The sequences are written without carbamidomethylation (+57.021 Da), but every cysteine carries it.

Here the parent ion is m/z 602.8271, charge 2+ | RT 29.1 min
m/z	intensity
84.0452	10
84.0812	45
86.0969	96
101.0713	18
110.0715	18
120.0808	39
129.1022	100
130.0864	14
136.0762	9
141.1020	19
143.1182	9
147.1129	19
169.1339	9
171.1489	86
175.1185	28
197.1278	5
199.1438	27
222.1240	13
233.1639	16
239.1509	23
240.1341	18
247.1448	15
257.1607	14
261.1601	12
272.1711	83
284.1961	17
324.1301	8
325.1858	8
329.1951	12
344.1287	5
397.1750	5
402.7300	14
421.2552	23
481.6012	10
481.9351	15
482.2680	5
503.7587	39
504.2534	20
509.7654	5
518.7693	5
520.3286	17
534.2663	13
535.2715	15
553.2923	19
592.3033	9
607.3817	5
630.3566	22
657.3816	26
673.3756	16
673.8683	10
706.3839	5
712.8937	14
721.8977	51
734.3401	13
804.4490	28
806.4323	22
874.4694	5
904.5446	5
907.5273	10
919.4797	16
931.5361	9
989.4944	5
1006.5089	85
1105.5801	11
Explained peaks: 175.1185 = y1 | 421.2552 = y3 | 520.3286 = y4 | 657.3816 = y5 | 329.1951 = y5²⁺ | 804.4490 = y6 | 402.7300 = y6²⁺ | 919.4797 = y7 | 1006.5089 = y8 | 503.7587 = y8²⁺ | 1105.5801 = y9 | 553.2923 = y9²⁺ | 199.1438 = b2 | 257.1607 = y2-NH3 | 171.1489 = a2 | 110.0715 = imm(H) | 120.0808 = imm(F)
Sequence: VVSDFHVFVR 0.99
PTMs: none | Formula: C57H85N15O14 | Mass error: -0.3 ppm | Cleavages seen: 8 of 9 | Source protein: Monoglyceride lipase (MGLL, Q99685) | Protein positions: 89-98 | Taxon: Homo sapiens | Observed mass: 1203.640 Da

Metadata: Sample from Homo sapiens. Sample details: run type: fraction series; strain: MHCC97H; material: cells; health: hepatocellular carcinoma; method: Q Exactive, data-dependent LC-MS/MS; fraction: fraction 13. The technique used to fragment the peptides was HCD.